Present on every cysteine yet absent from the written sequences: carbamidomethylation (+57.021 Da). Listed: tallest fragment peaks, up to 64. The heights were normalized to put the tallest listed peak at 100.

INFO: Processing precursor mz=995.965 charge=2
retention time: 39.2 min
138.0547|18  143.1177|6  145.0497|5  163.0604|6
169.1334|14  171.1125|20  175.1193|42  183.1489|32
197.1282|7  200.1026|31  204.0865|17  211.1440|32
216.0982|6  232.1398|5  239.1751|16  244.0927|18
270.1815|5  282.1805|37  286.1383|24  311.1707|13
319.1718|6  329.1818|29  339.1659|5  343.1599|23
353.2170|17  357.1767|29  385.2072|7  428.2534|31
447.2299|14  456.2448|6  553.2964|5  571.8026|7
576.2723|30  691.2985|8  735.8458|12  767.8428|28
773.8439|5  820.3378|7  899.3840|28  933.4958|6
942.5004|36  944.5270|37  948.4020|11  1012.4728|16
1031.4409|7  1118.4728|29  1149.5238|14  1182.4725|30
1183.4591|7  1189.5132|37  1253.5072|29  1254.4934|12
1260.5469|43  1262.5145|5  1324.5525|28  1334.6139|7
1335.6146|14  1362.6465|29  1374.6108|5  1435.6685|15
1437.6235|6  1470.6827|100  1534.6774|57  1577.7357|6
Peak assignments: 175.12 [y1 +R], 899.38 [y7], 1012.47 [y8 +L], 1149.52 [y9 +H], 1334.61 [y11 +GQ], 1435.67 [y12 +T], 200.10 [b2 +AQ], 1260.55 [y10-NH3], 773.84 [y13-NH3++]
Suggested sequence: AQLDQTGQHLFCVCGTR (fairly confident, 90%)
Organism: Homo sapiens
Order not shown by the fragments: A1-Q2, L3-Q5, G7-Q8, F11-T16

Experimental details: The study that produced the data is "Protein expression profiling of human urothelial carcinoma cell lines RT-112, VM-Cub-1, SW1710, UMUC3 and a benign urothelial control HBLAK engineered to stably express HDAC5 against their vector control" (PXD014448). Sample organism: Homo sapiens. The protease here was trypsin. Mass spectrometer: Q Exactive. Fragmentation method: HCD.